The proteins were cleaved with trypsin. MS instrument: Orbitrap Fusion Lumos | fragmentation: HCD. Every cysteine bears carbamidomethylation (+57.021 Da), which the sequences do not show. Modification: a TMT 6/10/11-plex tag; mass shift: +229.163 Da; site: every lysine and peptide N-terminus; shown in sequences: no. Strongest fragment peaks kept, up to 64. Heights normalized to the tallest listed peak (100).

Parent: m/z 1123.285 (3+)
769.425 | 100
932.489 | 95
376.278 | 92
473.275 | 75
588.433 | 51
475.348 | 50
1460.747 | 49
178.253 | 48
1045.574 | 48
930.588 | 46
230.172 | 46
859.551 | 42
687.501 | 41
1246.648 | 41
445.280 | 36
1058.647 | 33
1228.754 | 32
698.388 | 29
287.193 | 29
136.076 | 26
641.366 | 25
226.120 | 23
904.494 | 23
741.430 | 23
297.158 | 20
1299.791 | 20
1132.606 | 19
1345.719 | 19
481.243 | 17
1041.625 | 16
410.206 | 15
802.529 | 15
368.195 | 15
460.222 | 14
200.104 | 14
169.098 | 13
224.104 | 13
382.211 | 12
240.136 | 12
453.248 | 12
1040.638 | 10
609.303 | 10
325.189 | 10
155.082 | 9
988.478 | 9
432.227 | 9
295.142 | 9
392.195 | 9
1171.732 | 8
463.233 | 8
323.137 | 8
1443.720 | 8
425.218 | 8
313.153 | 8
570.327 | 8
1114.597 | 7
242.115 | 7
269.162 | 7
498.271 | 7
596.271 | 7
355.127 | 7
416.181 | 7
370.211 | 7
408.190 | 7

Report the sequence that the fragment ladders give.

At charge 3+, a precursor m/z of 1123.285 gives a neutral mass of 3366.833 Da.

y ladder as read from the C-terminus, with water plus a proton (19.018) as the base:
y1 376.278: +357.260 = K(+229.16)
y2 475.348: +99.070 = V
y3 588.433: +113.085 = L/I
y4 687.501: +99.068 = V
y5 802.529: +115.028 = D
y6 859.551: +57.022 = G
y7 930.588: +71.037 = A
y8 1058.647: +128.059 = Q
y9 1171.732: +113.085 = L/I
y10 1228.754: +57.022 = G
y11 1299.791: +71.037 = A
Remainder from the last y ion to MH+: 2068.05 = an unread stretch

b series, reading in from the N-terminus, initial value a proton (1.007):
b1 287.193: +286.186 = G with the terminal +229.16
b2 473.275: +186.082 = W
b3 570.327: +97.052 = P
b4 641.366: +71.039 = A
b5 698.388: +57.022 = G
b6 769.425: +71.037 = A
b7 932.489: +163.064 = Y
b8 1045.574: +113.085 = L/I
b9 1132.606: +87.032 = S
b10 1246.648: +114.042 = N
b11 1345.719: +99.071 = V
b12 1460.747: +115.028 = D

From b 1460.747, y 1299.791 and the neutral mass: 608.31 = an unread stretch

Partial sequence: GWPAGAYLSNVD<gap 608.31>AGLQAGDVLVK. Each L may be isoleucine.

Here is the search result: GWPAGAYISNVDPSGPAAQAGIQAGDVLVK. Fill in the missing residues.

608.31: PSGPAAQ, 608.292 by calculation
Peptide mass: 3366.798 Da (calculated).

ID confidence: confident, 99%
Ions assigned: 376.278 is y1 +K, 475.348 is y2 +V, 588.433 is y3 +L, 687.501 is y4 +V, 802.529 is y5 +D, 859.551 is y6 +G, 930.588 is y7 +A, 1058.647 is y8 +Q, 1171.732 is y9 +I, 1228.754 is y10 +G, 1299.791 is y11 +A, 287.193 is b1 +G, 473.275 is b2 +W, 570.327 is b3 +P, 641.366 is b4 +A, 698.388 is b5 +G, 769.425 is b6 +A, 932.489 is b7 +Y, 1045.574 is b8 +I, 1132.606 is b9 +S, 1246.648 is b10 +N, 1345.719 is b11 +V, 1460.747 is b12 +D, 1040.638 is y8-H2O, 1041.625 is y8-NH3, 741.430 is y13-NH3(2+), 1114.597 is b9-H2O, 1443.720 is b12-NH3, 445.280 is a2, 904.494 is a7, 155.082 is int. GP, 169.098 is int. PA, 200.104 is int. AQ, 224.104 is int. PSG-H2O, 226.120 is int. PAG, 240.136 is int. PAA, 242.115 is int. PSG, 297.158 is int. PAGA, 313.153 is int. SGPA, 368.195 is int. PAAQ, 370.211 is int. QAGI, 410.206 is int. PSGPA, 416.181 is int. SNVD, 460.222 is int. PAGAY, 481.243 is int. PSGPAA, 136.076 is immonium Y, 230.172 is cleaved tag